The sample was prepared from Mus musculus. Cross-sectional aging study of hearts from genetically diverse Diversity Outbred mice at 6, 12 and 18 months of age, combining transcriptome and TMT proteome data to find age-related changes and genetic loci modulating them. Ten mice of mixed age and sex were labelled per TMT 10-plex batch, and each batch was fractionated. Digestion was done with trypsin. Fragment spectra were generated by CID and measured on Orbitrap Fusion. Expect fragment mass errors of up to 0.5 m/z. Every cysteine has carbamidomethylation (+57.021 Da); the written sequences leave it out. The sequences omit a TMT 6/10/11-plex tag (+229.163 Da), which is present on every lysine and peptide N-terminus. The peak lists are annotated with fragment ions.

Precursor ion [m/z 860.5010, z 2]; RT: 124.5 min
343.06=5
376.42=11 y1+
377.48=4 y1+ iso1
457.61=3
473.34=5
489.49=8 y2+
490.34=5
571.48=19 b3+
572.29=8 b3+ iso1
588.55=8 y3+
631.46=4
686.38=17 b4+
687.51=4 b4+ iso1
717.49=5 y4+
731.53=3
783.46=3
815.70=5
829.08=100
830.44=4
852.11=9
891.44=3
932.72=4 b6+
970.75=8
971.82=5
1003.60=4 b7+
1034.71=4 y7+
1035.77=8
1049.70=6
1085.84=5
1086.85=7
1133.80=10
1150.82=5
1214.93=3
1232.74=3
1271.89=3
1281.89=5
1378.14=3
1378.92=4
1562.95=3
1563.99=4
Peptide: LIDDM(ox)VAQ(deam)VLK [0.98]
Backbone bonds with an ion: 7 of 10; Protein match: Isocitrate dehydrogenase [NADP], mitochondrial (Idh2, P54071); Position in protein: 289-299; Species: Mus musculus; Neutral mass: 1718.987 Da